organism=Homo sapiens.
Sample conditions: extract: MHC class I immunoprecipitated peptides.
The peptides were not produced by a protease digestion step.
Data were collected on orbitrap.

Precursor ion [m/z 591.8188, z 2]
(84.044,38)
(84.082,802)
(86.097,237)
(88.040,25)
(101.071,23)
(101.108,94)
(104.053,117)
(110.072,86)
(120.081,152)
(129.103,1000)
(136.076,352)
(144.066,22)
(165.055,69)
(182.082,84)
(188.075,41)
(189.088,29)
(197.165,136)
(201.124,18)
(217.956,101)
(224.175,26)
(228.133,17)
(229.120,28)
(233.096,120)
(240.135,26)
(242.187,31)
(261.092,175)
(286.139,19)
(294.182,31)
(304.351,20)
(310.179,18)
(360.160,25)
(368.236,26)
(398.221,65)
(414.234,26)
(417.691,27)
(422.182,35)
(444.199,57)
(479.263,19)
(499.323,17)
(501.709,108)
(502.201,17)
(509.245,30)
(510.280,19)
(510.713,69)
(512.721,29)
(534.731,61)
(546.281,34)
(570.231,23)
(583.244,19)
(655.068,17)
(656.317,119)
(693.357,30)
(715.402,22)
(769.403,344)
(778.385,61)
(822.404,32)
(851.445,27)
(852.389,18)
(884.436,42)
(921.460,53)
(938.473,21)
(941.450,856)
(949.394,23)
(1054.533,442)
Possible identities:
* KIGDLFNGRY [0.99]
Molecular formula: C54H83N15O15 | Calculated monoisotopic mass: 1181.6193 Da | Precursor error: +3.2 ppm | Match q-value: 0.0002 | Neutral mass: 1181.623 Da | Stretches of unproven order: N7-R9
Fragment assignments: 84.082 K-NH3 immonium, 86.097 L/I immonium, 88.040 D immonium, 101.108 a(1), 120.081 F immonium, 136.076 Y immonium, 182.082 y(1), 201.124 DL-CO internal, 224.175 b(2)-H2O, 229.120 DL internal, 242.187 b(2), 286.139 IGD internal, 414.234 b(4), 509.245 y(4), 656.317 y(5), 769.403 y(6), 884.436 y(7), 941.450 y(8), 1054.533 y(9)
Another precursor seems to contribute: MEVEVDGQKF, 2+, precursor 591.28. Ions: 261.092 b(2), 294.182 y(2), 360.160 b(3), 479.263 y(4), 693.357 y(6), 822.404 y(7)